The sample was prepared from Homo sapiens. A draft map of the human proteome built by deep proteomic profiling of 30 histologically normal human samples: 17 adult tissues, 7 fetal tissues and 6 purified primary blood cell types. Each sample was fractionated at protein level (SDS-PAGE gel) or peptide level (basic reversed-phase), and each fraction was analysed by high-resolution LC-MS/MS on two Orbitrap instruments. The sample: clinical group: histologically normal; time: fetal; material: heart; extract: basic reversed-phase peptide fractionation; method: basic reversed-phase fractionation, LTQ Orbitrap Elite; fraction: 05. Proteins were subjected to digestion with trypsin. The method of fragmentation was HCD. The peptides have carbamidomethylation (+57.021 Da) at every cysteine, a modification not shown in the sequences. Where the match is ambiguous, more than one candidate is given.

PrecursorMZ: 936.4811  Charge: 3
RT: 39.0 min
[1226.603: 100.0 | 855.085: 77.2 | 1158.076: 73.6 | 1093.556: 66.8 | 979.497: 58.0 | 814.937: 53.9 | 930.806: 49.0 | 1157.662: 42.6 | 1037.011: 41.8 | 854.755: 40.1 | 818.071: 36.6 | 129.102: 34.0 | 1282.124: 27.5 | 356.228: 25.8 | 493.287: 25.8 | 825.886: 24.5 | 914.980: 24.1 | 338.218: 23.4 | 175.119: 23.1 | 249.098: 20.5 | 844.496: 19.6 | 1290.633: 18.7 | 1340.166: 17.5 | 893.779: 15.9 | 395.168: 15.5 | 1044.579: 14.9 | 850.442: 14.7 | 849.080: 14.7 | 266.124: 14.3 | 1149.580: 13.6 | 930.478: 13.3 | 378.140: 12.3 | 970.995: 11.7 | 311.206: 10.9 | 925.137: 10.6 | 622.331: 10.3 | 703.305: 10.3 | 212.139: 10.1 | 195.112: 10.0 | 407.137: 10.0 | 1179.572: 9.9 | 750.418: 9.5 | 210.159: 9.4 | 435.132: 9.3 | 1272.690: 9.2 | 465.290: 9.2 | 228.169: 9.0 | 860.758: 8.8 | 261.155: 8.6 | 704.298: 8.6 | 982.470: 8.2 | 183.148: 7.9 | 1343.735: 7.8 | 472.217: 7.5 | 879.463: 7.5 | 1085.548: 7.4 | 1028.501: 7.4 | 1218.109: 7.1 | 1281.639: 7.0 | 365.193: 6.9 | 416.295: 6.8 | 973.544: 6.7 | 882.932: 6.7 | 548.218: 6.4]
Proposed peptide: KVQHELDEAEERADIAESQVNKLR (confidence 99%)
Elemental formula: C117H195N37O43
Theoretical neutral mass: 2806.4209 Da
Matched intensity: 70%
Bond coverage: 19 of 23
Order not shown by the fragments: S18-N21, K22-L23
Marked peaks:
ion	m/z
y1	175.119
b2-H2O	210.159
b2	228.169
int. QH	266.124
b3-H2O	338.218
b3	356.228
int. VQH	365.193
int. QHE	395.168
y3	416.295
a4	465.290
int. ERAD	472.217
b4	493.287
b5	622.331
y13²⁺	750.418
y14²⁺	814.937
y21³⁺	818.071
b14²⁺	825.886
y7	844.496
b7	850.442
y22³⁺	860.758
y15²⁺	879.463
y23³⁺	893.779
y16²⁺	914.980
parent-H2O³⁺	930.478
parent-NH3³⁺	930.806
y17-NH3²⁺	970.995
y8	973.544
b17²⁺	982.470
y18-NH3²⁺	1028.501
y18²⁺	1037.011
y9	1044.579
y19²⁺	1093.556
y10	1157.662
y20²⁺	1158.076
b10	1179.572
y21²⁺	1226.603
y11	1272.690
y22-H2O²⁺	1281.639
y22-NH3²⁺	1282.124
y22²⁺	1290.633
y23²⁺	1340.166
y12	1343.735